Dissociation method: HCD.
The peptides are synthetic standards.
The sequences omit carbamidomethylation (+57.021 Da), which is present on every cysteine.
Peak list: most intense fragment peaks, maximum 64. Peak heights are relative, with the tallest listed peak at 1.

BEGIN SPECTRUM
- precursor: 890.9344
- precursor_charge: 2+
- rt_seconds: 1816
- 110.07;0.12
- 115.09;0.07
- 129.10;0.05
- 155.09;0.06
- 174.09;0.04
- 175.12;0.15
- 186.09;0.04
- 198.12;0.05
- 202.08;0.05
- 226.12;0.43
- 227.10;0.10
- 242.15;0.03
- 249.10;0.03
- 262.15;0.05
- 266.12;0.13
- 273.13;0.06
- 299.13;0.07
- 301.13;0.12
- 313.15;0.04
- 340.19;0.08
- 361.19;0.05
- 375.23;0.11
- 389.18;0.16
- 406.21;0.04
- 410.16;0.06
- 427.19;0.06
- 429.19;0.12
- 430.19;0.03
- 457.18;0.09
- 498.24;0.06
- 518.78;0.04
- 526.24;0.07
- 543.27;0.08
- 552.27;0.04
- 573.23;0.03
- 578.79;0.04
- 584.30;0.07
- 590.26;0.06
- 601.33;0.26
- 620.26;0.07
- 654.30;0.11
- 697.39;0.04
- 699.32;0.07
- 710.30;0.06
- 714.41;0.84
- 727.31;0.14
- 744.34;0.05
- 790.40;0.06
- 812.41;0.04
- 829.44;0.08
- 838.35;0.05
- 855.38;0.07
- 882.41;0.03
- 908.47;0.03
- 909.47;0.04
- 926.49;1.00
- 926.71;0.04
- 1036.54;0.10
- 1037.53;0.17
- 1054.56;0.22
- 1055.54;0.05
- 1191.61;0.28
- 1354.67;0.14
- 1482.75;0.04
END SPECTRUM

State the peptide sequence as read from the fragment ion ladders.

Converting the precursor at m/z 890.9344 (2+) to neutral mass gives 1779.854 Da.

y ions: C-terminus first, starting mass water plus a proton (19.018):
y1 175.12: +156.10 = R
y2 262.15: +87.03 = S
y3 375.23: +113.08 = L/I
y5 601.33: +226.10 = maybe E + P; order not shown
y6 714.41: +113.08 = L/I
y7 829.44: +115.03 = D
y8 926.49: +97.05 = P
y9 1054.56: +128.07 = Q
y10 1191.61: +137.05 = H
y11 1354.67: +163.06 = Y
Delta (MH+ - last y): 426.19 = residues not identified by this step

b series | from N-terminus | start H+ (1.007):
b2 202.08: +201.07 = maybe N + S; order not shown
b3 299.13: +97.05 = P
b4 427.19: +128.06 = Q
b5 590.26: +163.07 = Y
b6 727.31: +137.05 = H
b7 855.38: +128.07 = Q

Result: (201.07 Da)PQYHQPDL(226.10 Da)LSR, incomplete where a mass is shown. I and L are not distinguished.

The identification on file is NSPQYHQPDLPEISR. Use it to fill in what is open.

The gap of 201.07 is NS, calculated 201.075.
The gap of 226.10 is PE, calculated 226.095.
Its calculated mass is 1779.854 Da, and the precursor gives 1779.854.

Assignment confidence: high, 99%
Ion assignments: 110.07 is imm H, 174.09 is a2, 175.12 is y1, 198.12 is int. PQ-CO, 202.08 is b2, 226.12 is int. PQ, 227.10 is int. PE, 262.15 is y2, 266.12 is int. HQ, 273.13 is int. YH-CO, 299.13 is b3, 301.13 is int. YH, 313.15 is int. SPQ, 340.19 is int. LPE, 375.23 is y3, 389.18 is int. PQY, 410.16 is b4-NH3, 427.19 is b4, 429.19 is int. QYH, 518.78 is y9-H2O++, 526.24 is int. PQYH, 552.27 is int. PDLPE, 573.23 is b5-NH3, 584.30 is y5-NH3, 590.26 is b5, 601.33 is y5, 654.30 is int. PQYHQ, 697.39 is y6-NH3, 699.32 is a6, 714.41 is y6, 727.31 is b6, 790.40 is y13++, 812.41 is y7-NH3, 829.44 is y7, 838.35 is b7-NH3, 855.38 is b7, 882.41 is p-NH3++, 909.47 is y8-NH3, 926.49 is y8, 1036.54 is y9-H2O, 1037.53 is y9-NH3, 1054.56 is y9, 1191.61 is y10, 1354.67 is y11